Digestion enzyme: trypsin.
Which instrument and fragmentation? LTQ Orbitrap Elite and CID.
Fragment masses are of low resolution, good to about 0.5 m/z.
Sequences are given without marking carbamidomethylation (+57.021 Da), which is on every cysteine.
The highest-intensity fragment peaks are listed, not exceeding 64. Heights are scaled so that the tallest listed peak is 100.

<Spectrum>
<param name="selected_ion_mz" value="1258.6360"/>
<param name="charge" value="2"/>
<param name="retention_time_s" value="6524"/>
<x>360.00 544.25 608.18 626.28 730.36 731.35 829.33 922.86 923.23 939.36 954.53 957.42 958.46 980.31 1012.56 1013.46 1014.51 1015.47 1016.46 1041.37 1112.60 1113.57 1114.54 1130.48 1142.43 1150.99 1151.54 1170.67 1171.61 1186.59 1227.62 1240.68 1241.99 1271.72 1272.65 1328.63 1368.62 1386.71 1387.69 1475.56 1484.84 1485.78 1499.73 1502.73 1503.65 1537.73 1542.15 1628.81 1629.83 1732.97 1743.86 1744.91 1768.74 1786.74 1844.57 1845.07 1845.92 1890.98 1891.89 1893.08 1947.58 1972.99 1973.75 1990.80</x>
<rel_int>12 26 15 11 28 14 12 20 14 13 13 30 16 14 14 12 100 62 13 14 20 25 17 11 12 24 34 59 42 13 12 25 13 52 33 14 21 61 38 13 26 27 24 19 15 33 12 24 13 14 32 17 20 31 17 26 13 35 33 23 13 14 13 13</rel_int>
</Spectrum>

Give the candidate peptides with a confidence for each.
GSAPTLVFDEIDTGVGGAVADAIGQR
Posterior probability: 99%

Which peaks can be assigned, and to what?
544.25 -> y5, 608.18 -> b7-H2O, 626.28 -> b7, 730.36 -> y7, 731.35 -> y7 isotope, 829.33 -> y8, 957.42 -> y10, 958.46 -> y10 isotope, 1014.51 -> y11, 1015.47 -> y11 isotope, 1112.60 -> b11-H2O, 1113.57 -> y12, 1114.54 -> y12 isotope, 1130.48 -> b11, 1151.54 -> y23²⁺, 1170.67 -> y13, 1171.61 -> y13 isotope, 1186.59 -> y24²⁺, 1227.62 -> b12-H2O, 1271.72 -> y14, 1272.65 -> y14 isotope, 1328.63 -> b13-H2O, 1368.62 -> y15-H2O, 1386.71 -> y15, 1387.69 -> y15 isotope, 1499.73 -> y16, 1502.73 -> b15, 1503.65 -> b15 isotope, 1628.81 -> y17, 1629.83 -> y17 isotope, 1743.86 -> y18, 1744.91 -> y18 isotope, 1786.74 -> b19, 1890.98 -> y19, 1891.89 -> y19 isotope, 1972.99 -> b21 or y20-NH3

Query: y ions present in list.
y5, y7, y8, y10, y11, y12, y13, y14, y15, y16, y17, y18, y19, y23 and y24.

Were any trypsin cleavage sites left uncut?
It has none.